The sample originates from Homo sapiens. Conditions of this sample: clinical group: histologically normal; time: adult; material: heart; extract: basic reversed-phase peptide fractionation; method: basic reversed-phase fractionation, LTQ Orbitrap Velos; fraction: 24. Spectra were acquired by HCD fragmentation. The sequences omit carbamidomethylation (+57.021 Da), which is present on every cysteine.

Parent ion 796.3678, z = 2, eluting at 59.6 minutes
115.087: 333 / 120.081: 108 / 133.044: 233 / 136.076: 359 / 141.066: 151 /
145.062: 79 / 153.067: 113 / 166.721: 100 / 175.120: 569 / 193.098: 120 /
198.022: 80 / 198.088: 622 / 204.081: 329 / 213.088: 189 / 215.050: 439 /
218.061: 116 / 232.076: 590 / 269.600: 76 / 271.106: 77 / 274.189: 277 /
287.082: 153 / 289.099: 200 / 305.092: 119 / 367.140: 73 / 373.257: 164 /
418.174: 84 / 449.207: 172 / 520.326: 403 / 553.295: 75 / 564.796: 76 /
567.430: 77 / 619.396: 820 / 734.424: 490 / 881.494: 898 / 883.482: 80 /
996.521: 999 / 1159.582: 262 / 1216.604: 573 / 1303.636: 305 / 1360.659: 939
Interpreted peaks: Imm-F (120.081) | Imm-C(cam) (133.044) | Imm-Y (136.076) | int GS (145.062) | y1 (175.120) | a2 (204.081) | int CG (218.061) | b2 (232.076) | y2 (274.189) | int CGS-H2O (287.082) | b3 (289.099) | int CGS (305.092) | y3 (373.257) | y4 (520.326) | y5 (619.396) | y6 (734.424) | y7 (881.494) | y8 (996.521) | y9 (1159.582) | y10 (1216.604) | y11 (1303.636) | y12 (1360.659)
Proposed sequence: ACGSGYDFDVFVVR
Confidence: almost certain, 99%
PTMs: only the fixed ones
Chemical formula: C71H102N18O22S
Error: +4.6 ppm
Share of listed intensity explained: 75%
Bonds covered: 12 of 13
Source protein: NADH dehydrogenase [ubiquinone] flavoprotein 1, mitochondrial (NDUFV1, P49821)
Protein positions: 186-199
Species: Homo sapiens
Measured neutral mass: 1590.721 Da
Order not shown by the fragments: A1-C2